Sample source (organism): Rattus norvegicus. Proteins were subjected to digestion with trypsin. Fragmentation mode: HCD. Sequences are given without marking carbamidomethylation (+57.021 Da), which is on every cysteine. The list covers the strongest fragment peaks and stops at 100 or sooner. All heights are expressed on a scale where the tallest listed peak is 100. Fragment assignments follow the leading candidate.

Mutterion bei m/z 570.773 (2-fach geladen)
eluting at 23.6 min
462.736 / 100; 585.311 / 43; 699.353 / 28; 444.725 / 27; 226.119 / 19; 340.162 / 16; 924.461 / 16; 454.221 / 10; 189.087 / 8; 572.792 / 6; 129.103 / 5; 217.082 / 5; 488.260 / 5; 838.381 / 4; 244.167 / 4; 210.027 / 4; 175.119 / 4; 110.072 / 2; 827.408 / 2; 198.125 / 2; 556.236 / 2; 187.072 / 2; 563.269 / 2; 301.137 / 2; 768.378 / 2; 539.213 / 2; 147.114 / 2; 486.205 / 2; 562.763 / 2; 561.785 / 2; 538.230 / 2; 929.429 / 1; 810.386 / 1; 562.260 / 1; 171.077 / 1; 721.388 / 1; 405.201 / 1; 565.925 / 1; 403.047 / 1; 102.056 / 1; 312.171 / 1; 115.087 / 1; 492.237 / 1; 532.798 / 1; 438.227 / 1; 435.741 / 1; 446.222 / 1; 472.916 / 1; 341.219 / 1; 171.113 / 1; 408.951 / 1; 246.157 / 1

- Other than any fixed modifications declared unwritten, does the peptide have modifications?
  No.

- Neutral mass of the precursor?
  Neutral mass: 1139.531 Da; formula: (m/z − 1.00728) × 2.

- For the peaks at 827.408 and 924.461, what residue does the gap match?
  Observed difference: 97.053. Matching residue: proline (P). Residue mass: 97.053.

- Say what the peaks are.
  175.119 is y1 +R; 488.260 is y6; 585.311 is y7 +P; 699.353 is y8 +N; 827.408 is y9 +Q; 924.461 is y10 +P; 462.736 is y10++; 217.082 is b2 +SE; 556.236 is b5 +PQN; 838.381 is b9; 810.386 is y9-NH3; 454.221 is y10-NH3++; 538.230 is b5-H2O; 539.213 is b5-NH3; 189.087 is a2; 562.260 is precursor-NH3++; 198.125 is PQ-CO internal; 226.119 is PQ internal; 340.162 is PQN internal; 102.056 is imm. E; 562.763 is precursor-NH3++ isotope; 563.269 is precursor-NH3++ 2nd isotope

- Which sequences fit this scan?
  SEPQNPGGAAGR
P(correct): 0.99

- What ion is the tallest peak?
  Peak m/z 462.736 -> y10++: the last 10 residues (PQNPGGAAGR), charge 2+.